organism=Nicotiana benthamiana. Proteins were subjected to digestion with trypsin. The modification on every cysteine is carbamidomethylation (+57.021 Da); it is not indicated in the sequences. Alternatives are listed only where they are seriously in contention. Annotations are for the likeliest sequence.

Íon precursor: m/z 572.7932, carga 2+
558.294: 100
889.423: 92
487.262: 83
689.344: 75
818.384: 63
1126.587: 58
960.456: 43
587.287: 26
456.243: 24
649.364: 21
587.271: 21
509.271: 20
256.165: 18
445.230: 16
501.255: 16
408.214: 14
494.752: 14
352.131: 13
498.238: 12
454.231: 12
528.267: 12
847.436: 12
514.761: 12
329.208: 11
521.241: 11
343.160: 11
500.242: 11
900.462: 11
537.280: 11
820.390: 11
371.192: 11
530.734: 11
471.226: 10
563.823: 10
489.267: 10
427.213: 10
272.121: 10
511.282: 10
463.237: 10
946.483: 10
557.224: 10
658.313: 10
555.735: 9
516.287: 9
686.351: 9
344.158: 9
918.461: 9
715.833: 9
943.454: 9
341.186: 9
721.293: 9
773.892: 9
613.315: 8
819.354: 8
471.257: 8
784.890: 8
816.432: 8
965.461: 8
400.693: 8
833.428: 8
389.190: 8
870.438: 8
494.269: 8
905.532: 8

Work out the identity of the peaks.
m/z 487.262: y4
m/z 558.294: y5
m/z 689.344: y6
m/z 818.384: y7
m/z 889.423: y8
m/z 960.456: y9
m/z 537.280: y10++
m/z 256.165: b3
m/z 456.243: b5
m/z 587.287: b6
m/z 658.313: b7
m/z 400.693: y7-H2O++
m/z 528.267: y10-H2O++

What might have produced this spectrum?
ALAAEMAPNTR (very high)

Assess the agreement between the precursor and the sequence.
+1.1 ppm, based on a calculated m/z of 572.7926.